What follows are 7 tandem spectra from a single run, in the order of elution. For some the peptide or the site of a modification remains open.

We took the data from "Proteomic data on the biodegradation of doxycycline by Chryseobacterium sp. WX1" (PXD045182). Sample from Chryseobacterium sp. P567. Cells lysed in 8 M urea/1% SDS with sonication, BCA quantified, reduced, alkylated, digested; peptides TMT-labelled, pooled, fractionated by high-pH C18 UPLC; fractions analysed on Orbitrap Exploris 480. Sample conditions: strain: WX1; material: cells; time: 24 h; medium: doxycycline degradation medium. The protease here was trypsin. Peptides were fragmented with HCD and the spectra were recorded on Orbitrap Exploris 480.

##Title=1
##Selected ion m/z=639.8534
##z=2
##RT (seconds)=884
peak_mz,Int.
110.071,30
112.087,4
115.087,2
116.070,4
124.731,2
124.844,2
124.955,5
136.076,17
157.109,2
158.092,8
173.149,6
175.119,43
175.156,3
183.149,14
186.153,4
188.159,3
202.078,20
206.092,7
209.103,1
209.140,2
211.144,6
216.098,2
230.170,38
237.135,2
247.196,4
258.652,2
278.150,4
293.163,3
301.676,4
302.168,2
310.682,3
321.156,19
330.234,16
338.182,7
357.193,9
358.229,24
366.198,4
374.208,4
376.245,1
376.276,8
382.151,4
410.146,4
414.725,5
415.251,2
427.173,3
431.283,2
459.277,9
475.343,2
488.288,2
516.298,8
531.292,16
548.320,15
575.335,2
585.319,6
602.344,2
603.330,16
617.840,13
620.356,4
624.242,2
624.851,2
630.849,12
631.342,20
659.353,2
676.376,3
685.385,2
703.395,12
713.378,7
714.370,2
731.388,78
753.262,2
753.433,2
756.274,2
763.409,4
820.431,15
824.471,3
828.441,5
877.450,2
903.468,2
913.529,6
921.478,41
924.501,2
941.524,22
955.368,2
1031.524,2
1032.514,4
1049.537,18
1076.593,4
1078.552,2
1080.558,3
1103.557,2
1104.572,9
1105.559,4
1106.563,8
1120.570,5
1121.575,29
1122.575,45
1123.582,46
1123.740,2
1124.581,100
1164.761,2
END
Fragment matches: 175.119 y1 +R; 338.182 y2 +Y; 548.320 y4 +PI; 676.376 y5 +Q; 763.409 y6 +S; 820.431 y7 +G; 921.478 y8 +T; 358.229 b1 +(tmt)-Q; 459.277 b2 +T; 516.298 b3 +G; 603.330 b4 +S; 731.388 b5 +Q; 828.441 b6 +P; 941.524 b7 +I; 157.109 y1-H2O; 158.092 y1-NH3; 321.156 y2-NH3; 531.292 y4-NH3; 659.353 y5-NH3; 903.468 y8-H2O; 585.319 b4-H2O; 713.378 b5-H2O; 924.501 b7-NH3; 330.234 a1; 431.283 a2; 575.335 a4; 703.395 a5; 913.529 a7; 630.849 precursor-H2O++; 631.342 precursor-NH3++; 183.149 int PI-CO; 211.144 int PI; 216.098 int SQ; 374.208 int PIY; 112.087 R-NH3 immonium; 136.076 Y immonium; 230.170 tag ion
Best hit: (tmt)-QTGSQPIYR
Estimated confidence: confident, 99%
Molecular formula: C53[13C]4H92N15[15N]O17 | Bond coverage: 8 of 8

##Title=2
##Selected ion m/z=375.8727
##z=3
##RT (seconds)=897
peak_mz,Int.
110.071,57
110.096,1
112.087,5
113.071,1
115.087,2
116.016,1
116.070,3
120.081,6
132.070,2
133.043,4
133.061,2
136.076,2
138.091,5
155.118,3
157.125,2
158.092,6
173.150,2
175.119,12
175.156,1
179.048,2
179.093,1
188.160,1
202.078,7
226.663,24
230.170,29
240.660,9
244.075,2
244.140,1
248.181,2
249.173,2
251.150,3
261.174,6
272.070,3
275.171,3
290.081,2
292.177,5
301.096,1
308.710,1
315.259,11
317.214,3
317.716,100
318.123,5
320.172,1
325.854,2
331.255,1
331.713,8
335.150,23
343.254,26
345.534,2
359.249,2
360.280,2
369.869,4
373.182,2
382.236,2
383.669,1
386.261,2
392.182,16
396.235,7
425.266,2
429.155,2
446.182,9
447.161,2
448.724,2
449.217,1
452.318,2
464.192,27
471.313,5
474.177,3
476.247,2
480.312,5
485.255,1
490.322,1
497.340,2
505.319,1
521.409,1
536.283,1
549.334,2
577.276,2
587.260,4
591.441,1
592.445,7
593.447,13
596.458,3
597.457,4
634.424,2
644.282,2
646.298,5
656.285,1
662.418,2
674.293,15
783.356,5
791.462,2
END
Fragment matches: 175.119 y1 +R; 335.150 y2 +C(cam); 464.192 y3 +E; 577.276 y4 +I; 646.298 y5 +S(-h2o); 783.356 y6 +H; 392.182 y6++; 343.254 b1 +(tmt)-L; 480.312 b2 +H; 240.660 b2++; 549.334 b3 +S(-h2o); 275.171 b3++; 662.418 b4 +I; 331.713 b4++; 791.462 b5 +E; 396.235 b5++; 476.247 b6++ +C(cam); 158.092 y1-NH3; 318.123 y2-NH3; 446.182 y3-H2O; 447.161 y3-NH3; 383.669 y6-NH3++; 315.259 a1; 452.318 a2; 634.424 a4; 369.869 precursor-H2O+++; 272.070 int EC(cam)-H2O; 290.081 int EC(cam); 320.172 int HS(-h2o)I; 449.217 int HS(-h2o)IE; 110.071 H immonium; 112.087 R-NH3 immonium; 133.043 C(cam) immonium; 230.170 tag ion
Best hit: (tmt)-LHS(-h2o)IEC(cam)R
Estimated confidence: probable, 90%
Molecular formula: C45[13C]4H81N14[15N]O13S | Bond coverage: 6 of 6

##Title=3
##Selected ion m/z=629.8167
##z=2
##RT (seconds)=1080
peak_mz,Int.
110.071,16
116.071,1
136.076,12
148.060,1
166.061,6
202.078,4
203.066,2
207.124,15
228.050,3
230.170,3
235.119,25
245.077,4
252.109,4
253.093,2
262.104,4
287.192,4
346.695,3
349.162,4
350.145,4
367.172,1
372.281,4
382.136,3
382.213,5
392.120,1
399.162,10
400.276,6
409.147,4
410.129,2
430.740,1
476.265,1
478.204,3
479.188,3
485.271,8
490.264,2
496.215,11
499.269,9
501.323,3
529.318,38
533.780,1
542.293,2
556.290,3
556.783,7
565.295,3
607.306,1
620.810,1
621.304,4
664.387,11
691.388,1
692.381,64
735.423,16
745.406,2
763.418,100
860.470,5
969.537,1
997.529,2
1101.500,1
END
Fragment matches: 148.060 y1 +E; 262.104 y2 +N; 399.162 y3 +H; 496.215 y4 +P; 287.192 b1 +(tmt)-G; 400.276 b2 +I; 529.318 b3 +E; 692.381 b4 +Y; 763.418 b5 +A; 860.470 b6 +P; 997.529 b7 +H; 499.269 b7++; 556.290 b8++ +N; 245.077 y2-NH3; 382.136 y3-NH3; 478.204 y4-H2O; 479.188 y4-NH3; 745.406 b5-H2O; 490.264 b7-H2O++; 372.281 a2; 501.323 a3; 664.387 a4; 735.423 a5; 969.537 a7; 620.810 precursor-H2O++; 621.304 precursor-NH3++; 207.124 int PH-CO; 235.119 int PH; 252.109 int HN; 349.162 int PHN; 110.071 H immonium; 136.076 Y immonium; 230.170 tag ion
Best hit: (tmt)-GIEYAPHNE
Estimated confidence: confident, 99%
Molecular formula: C53[13C]4H84N13[15N]O18 | Bond coverage: 8 of 8

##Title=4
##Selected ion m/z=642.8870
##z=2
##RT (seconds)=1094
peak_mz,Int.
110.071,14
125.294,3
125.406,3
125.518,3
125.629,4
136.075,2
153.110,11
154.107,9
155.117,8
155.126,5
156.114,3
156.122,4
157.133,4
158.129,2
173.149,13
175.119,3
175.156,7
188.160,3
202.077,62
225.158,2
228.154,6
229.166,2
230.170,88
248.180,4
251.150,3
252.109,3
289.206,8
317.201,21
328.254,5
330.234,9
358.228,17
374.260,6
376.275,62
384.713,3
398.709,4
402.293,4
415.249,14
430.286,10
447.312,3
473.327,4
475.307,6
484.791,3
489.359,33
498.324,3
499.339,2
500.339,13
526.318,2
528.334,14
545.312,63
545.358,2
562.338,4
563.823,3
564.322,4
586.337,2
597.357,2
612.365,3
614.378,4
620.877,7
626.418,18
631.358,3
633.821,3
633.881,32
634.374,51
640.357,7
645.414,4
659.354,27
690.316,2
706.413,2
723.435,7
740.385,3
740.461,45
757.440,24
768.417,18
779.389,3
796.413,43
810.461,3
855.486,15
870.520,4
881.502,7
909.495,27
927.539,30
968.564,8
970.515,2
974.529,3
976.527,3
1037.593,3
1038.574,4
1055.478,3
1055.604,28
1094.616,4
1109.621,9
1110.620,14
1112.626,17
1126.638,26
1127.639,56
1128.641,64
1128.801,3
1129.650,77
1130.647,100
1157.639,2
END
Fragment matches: 376.275 y1 +K(tmt); 489.359 y2 +L; 626.418 y3 +H; 740.461 y4 +N; 855.486 y5 +D; 968.564 y6 +L; 484.791 y6++; 317.201 b1 +(tmt)-S; 430.286 b2 +L; 545.312 b3 +D; 659.354 b4 +N; 796.413 b5 +H; 398.709 b5++; 909.495 b6 +L; 723.435 y4-NH3; 779.389 b5-NH3; 289.206 a1; 402.293 a2; 631.358 a4; 768.417 a5; 881.502 a6; 633.881 precursor-H2O++; 634.374 precursor-NH3++; 110.071 H immonium; 230.170 tag ion
Best hit: (tmt)-SLDNHLK(tmt)
Estimated confidence: confident, 99%
Molecular formula: C51[13C]8H99N13[15N]2O16 | Bond coverage: 6 of 6

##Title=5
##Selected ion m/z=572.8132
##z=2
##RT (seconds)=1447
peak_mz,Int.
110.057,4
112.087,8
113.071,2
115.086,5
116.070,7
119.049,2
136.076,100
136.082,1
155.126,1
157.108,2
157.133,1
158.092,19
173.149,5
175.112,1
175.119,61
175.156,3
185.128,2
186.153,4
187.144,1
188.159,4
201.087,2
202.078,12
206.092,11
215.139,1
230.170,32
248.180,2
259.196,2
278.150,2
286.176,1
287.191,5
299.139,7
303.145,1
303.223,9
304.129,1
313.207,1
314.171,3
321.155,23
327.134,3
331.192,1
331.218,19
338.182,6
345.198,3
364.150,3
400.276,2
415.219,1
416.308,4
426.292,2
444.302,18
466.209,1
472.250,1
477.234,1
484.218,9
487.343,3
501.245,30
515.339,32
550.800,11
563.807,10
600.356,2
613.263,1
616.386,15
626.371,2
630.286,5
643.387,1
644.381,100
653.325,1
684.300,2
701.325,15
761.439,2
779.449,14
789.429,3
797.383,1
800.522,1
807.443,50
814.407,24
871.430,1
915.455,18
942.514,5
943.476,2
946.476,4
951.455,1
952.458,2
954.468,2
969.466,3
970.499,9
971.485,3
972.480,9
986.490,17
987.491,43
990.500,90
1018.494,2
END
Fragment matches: 175.119 y1 +R; 338.182 y2 +Y; 501.245 y3 +Y; 630.286 y4 +E; 701.325 y5 +A; 814.407 y6 +L; 331.218 b1 +(tmt)-T; 444.302 b2 +L; 515.339 b3 +A; 644.381 b4 +E; 807.443 b5 +Y; 970.499 b6 +Y; 157.108 y1-H2O; 158.092 y1-NH3; 321.155 y2-NH3; 484.218 y3-NH3; 613.263 y4-NH3; 684.300 y5-NH3; 797.383 y6-NH3; 426.292 b2-H2O; 626.371 b4-H2O; 789.429 b5-H2O; 303.223 a1; 416.308 a2; 487.343 a3; 616.386 a4; 779.449 a5; 942.514 a6; 563.807 precursor-H2O++; 157.133 int LA-CO; 185.128 int LA; 201.087 int AE; 299.139 int YY-CO; 314.171 int LAE; 327.134 int YY; 364.150 int AEY; 477.234 int LAEY; 112.087 R-NH3 immonium; 136.076 Y immonium; 230.170 tag ion
Best hit: (tmt)-TLAEYYR
Estimated confidence: confident, 99%
Molecular formula: C50[13C]4H82N11[15N]O15 | Bond coverage: 6 of 6

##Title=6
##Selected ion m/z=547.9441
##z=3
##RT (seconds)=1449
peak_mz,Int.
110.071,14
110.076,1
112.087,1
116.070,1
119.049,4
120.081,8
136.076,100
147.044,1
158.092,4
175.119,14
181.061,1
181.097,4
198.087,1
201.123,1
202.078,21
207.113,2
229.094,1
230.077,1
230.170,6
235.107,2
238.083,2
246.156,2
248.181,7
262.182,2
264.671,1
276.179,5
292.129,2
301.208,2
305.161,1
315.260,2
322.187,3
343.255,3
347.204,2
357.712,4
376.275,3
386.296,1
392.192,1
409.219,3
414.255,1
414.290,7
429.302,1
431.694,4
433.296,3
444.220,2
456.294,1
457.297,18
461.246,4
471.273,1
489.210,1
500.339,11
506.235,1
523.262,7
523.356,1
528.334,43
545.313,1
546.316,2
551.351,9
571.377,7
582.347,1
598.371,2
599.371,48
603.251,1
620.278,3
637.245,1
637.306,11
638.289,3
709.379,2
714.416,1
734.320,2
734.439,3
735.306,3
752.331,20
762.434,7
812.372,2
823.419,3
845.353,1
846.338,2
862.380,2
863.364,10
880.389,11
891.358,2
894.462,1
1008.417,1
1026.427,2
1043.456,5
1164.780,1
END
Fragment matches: 175.119 y1 +R; 322.187 y2 +F; 409.219 y3 +S; 523.262 y4 +N; 637.306 y5 +N; 752.331 y6 +N(deam); 880.389 y7 +Q; 1043.456 y8 +Y; 343.255 b1 +(tmt)-L; 457.297 b2 +N; 528.334 b3 +A; 599.371 b4 +A; 762.434 b5 +Y; 158.092 y1-NH3; 305.161 y2-NH3; 392.192 y3-NH3; 506.235 y4-NH3; 620.278 y5-NH3; 734.320 y6-H2O; 735.306 y6-NH3; 862.380 y7-H2O; 863.364 y7-NH3; 431.694 y7-H2O++; 1026.427 y8-NH3; 582.347 b4-NH3; 315.260 a1; 429.302 a2; 500.339 a3; 571.377 a4; 734.439 a5; 207.113 int AY-CO; 229.094 int NN; 230.077 int N(deam)N; 235.107 int AY; 292.129 int YQ; 112.087 R-NH3 immonium; 120.081 F immonium; 136.076 Y immonium; 230.170 tag ion
Best hit: (tmt)-LNAAYQN(deam)NNSFR
Estimated confidence: likely, 80%
Could also be: (tmt)-LNAAYQNN(deam)NSFR, unlikely, 15%

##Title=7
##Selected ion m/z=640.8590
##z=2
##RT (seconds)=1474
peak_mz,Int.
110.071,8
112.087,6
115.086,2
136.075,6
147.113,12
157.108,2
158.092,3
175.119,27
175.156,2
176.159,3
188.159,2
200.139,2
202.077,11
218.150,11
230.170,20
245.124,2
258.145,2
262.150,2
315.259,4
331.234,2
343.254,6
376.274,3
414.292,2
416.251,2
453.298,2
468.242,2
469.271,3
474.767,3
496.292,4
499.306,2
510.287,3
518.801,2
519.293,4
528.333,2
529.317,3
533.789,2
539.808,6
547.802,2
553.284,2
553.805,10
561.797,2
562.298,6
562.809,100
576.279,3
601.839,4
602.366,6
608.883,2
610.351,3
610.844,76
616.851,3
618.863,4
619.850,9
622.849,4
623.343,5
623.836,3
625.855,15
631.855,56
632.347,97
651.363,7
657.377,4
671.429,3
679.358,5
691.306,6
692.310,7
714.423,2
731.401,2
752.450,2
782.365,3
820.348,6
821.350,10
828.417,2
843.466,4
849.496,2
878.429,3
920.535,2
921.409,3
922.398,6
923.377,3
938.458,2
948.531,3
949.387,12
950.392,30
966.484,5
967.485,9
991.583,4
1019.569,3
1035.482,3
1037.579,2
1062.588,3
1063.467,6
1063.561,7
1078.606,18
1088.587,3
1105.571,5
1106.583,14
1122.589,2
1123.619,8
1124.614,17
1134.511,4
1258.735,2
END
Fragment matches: 175.119 y1 +R; 262.150 y2 +S; 602.366 y6; 938.458 y9 +ANE(na); 343.254 b1 +(tmt)-L; 414.292 b2 +A; 528.333 b3 +N; 679.358 b4 +E(na); 948.531 b7 +VVA; 1019.569 b8 +A; 157.108 y1-H2O; 158.092 y1-NH3; 245.124 y2-NH3; 1088.587 b9-H2O; 315.259 a1; 651.363 a4; 920.535 a7; 631.855 precursor-H2O++; 632.347 precursor-NH3++; 112.087 R-NH3 immonium; 230.170 tag ion
Best hit: (tmt)-LANEVVAASR with a sodium ion in place of a proton (+21.982 Da) (unlocalised)
Estimated confidence: likely, 70%